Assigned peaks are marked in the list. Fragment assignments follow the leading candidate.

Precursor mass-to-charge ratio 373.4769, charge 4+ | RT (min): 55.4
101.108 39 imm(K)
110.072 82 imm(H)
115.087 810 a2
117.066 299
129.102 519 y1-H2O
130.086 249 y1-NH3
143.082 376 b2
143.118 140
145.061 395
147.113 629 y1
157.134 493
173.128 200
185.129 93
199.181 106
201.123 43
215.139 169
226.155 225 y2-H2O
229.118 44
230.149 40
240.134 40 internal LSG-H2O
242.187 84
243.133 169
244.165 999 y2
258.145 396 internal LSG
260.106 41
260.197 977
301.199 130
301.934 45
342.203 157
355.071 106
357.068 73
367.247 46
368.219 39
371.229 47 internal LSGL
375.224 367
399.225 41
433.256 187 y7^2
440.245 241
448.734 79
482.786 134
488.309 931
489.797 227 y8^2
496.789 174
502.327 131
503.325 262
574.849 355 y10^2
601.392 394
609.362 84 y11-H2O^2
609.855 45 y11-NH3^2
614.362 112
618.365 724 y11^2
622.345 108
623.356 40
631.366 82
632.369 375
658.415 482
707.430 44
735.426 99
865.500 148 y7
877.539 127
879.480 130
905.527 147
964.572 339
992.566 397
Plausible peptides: {"AALSGLLHRTNIPK": "confident, 99%"}
Modified residues: none; Formula: C66H115N21O18; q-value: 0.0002; Observed mass: 1489.878 Da

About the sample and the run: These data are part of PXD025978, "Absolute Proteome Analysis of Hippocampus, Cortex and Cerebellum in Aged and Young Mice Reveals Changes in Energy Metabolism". Material from Mus musculus was analysed. Sample details: strain: C57BL/10J; extract: SDS lysate, MED FASP LysC and trypsin digest. Proteolysis: trypsin. Data were collected with HCD fragmentation on Q Exactive HF.